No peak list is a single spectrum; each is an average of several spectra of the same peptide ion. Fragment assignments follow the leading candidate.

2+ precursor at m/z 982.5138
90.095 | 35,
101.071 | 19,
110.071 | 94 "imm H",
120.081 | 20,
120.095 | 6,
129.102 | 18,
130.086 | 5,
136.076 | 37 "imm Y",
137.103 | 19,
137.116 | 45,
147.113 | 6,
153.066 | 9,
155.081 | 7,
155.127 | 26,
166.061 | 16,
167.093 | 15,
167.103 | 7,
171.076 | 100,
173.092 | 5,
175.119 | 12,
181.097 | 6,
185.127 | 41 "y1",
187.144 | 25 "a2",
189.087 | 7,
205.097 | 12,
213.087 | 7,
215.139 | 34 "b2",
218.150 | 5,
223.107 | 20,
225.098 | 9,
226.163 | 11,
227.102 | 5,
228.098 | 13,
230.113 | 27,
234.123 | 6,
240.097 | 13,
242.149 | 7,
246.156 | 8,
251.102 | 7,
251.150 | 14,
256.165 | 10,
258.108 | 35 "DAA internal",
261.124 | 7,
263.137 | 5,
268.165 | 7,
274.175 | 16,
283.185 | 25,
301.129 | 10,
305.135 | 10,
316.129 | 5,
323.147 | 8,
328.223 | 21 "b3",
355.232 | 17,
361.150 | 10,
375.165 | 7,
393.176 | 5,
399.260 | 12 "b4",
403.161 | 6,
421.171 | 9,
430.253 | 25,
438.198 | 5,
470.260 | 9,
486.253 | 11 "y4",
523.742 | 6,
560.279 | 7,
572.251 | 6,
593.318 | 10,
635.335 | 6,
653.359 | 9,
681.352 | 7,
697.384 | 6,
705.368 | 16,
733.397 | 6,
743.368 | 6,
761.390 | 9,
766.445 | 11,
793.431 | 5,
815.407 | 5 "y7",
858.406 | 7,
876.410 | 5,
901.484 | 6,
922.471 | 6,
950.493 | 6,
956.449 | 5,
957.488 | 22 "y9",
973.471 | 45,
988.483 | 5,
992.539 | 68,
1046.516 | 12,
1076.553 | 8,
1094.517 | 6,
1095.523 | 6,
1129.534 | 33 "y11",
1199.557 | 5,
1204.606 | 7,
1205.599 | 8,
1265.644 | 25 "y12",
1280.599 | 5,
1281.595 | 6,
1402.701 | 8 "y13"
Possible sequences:
#1 TLIAYHK[Label:13C(6)15N(2)]GDAATVESVDR[Label:13C(6)15N(4)] (near certain)
PTMs: a heavy SILAC label on K7 and a heavy SILAC label on R18; Bond coverage: 10 of 17

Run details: Species sampled: Escherichia coli. Fragmented by HCD.